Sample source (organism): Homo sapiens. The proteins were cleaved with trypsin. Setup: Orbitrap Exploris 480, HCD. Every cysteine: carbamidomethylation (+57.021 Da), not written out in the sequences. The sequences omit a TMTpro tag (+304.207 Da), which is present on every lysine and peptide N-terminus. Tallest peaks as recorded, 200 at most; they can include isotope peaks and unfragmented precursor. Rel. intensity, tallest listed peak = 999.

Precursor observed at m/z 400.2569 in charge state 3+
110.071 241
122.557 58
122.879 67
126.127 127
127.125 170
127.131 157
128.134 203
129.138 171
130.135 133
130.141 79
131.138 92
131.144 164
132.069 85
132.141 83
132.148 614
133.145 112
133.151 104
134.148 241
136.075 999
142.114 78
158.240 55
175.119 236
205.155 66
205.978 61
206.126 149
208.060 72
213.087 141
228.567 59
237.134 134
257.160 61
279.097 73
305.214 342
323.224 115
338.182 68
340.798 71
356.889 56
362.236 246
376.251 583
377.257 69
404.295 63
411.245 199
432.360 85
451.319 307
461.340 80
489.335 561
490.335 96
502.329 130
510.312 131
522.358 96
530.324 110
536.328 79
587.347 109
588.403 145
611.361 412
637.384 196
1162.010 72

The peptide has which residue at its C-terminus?
Arginine (R)

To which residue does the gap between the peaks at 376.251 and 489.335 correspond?
Observed 113.084, residue mass 113.084, matched to leucine or isoleucine (L/I).

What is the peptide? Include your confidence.
ALVTVHVR
Match probability: 0.99

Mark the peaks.
132.148: tag reporter
376.251: b(1)
489.335: b(2)
611.361: y(5)
305.214: intact tag
134.148: tag reporter
110.071: immonium H
175.119: y(1)
128.134: tag reporter
411.245: y(3)
129.138: tag reporter
127.125: tag reporter
131.144: tag reporter
127.131: tag reporter
206.126: y(3)²⁺
588.403: b(3)
237.134: internal-VH
130.135: tag reporter
510.312: y(4)
126.127: tag reporter
133.145: tag reporter
133.151: tag reporter
490.335: b(2) isotope
131.138: tag reporter
132.141: tag reporter
461.340: a(2)
130.141: tag reporter
377.257: b(1) isotope
338.182: internal-TVH
257.160: y(2)-NH3

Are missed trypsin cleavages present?
Count: 0.

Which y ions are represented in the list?
y1, y3, y4 and y5.